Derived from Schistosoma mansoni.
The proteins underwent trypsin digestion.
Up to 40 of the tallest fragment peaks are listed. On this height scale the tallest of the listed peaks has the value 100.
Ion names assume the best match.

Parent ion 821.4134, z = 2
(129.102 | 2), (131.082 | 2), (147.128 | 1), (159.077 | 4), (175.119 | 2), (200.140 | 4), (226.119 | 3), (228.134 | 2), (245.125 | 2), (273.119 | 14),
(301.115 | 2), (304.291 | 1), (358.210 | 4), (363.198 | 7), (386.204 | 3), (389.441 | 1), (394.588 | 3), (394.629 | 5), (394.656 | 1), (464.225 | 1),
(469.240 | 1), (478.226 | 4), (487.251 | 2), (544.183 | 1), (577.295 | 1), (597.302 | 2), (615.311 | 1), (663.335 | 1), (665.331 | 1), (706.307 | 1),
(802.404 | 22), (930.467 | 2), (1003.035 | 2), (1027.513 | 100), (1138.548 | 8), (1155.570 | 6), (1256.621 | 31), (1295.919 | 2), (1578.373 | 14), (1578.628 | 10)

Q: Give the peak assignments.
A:
m/z 175.119: y1
m/z 363.198: y3
m/z 478.226: y4
m/z 577.295: y5
m/z 802.404: y7
m/z 930.467: y8
m/z 1027.513: y9
m/z 1155.570: y10
m/z 1256.621: y11
m/z 159.077: b2
m/z 273.119: b3
m/z 386.204: b4
m/z 487.251: b5
m/z 615.311: b6
m/z 1138.548: y10-NH3
m/z 469.240: b5-H2O
m/z 597.302: b6-H2O
m/z 131.082: a2
m/z 245.125: a3
m/z 358.210: a4
m/z 200.140: int. NI-CO
m/z 226.119: int. QP
m/z 228.134: int. NI

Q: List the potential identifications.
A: SANITQPQPQVDTSR
Probability: 99%
Alternatives: none

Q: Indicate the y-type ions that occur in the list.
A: y1, y3, y4, y5, y7, y8, y9, y10 and y11.

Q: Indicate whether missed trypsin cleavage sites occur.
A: Missed sites: 0.